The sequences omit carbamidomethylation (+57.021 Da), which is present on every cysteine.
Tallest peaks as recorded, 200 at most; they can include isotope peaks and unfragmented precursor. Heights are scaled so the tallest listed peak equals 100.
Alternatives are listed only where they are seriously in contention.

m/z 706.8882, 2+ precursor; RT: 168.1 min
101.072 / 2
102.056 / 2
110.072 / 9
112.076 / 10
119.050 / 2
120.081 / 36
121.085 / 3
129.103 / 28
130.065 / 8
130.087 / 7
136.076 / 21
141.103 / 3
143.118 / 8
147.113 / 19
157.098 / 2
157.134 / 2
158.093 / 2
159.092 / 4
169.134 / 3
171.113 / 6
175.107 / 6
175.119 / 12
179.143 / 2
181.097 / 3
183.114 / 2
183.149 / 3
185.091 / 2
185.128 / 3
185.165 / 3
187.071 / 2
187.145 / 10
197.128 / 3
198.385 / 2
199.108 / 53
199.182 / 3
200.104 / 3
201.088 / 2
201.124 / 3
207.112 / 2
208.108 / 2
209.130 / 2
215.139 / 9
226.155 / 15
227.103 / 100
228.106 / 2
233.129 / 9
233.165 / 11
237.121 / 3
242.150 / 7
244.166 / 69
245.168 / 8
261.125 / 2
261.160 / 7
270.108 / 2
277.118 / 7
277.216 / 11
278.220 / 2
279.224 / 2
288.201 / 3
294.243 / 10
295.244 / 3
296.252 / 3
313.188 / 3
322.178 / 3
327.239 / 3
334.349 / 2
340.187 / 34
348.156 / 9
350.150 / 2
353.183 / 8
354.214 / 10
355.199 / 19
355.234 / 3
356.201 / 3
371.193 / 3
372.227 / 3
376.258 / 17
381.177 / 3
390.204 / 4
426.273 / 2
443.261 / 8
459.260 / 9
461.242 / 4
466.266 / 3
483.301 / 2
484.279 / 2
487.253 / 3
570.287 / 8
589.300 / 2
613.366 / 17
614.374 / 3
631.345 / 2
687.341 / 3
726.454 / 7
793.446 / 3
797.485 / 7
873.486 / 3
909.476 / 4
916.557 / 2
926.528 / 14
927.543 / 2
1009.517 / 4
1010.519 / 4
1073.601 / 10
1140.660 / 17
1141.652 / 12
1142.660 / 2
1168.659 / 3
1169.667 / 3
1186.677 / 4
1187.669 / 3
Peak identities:
ion	m/z
y_1	147.11
y_2	244.17
y_3	372.23
y_4	443.26
y_6	613.37
y_7	726.45
y_8	797.49
y_9	926.53
y_10	1073.60
y_11	1186.68
b_2	227.10
b_3	340.19
b_4	487.25
b_6	687.34
y_1-H2O	129.10
y_1-NH3	130.09
y_2-H2O	226.16
y_3-H2O	354.21
y_3-NH3	355.20
y_11-H2O	1168.66
b_3-H2O	322.18
a_2	199.11
a_4	459.26
internal LG-CO	143.12
internal AL-CO	157.13
internal LG	171.11
internal AL	185.13
internal AQ	200.10
internal EA	201.09
internal LF-CO	233.17
internal ALG	242.15
internal LF	261.16
internal FE	277.12
internal IAQ	313.19
internal FEA	348.16
internal ALGI	355.23
internal EALG	371.19
internal ELF	390.20
internal LFEA	461.24
imm Q	101.07
imm E	102.06
imm F	120.08
imm F 13C	121.09
b_2 13C	228.11
y_2 13C	245.17
y_3-NH3 13C	356.20
y_6 13C	614.37
y_11-H2O 13C	1169.67
Proposed peptide: PELFEALGIAQPK (90%)
Mods: none; Elemental formula: C66H105N15O19; Explained intensity: 66%; Cleavages seen: 10 of 12; Precursor neutral mass: 1411.762 Da; Residues whose order the peaks leave open: P1-E2, G8-I9

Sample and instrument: Source species: Homo sapiens. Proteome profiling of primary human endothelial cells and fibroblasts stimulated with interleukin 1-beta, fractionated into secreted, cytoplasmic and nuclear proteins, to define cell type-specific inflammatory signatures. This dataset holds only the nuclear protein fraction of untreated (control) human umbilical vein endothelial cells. Recorded for this sample: strain: primary human umbilical vein endothelial cells (HUVEC); material: cells; extract: nuclear protein fraction; treatment: untreated control; method: Q Exactive, data-dependent label-free. Fragmented using HCD.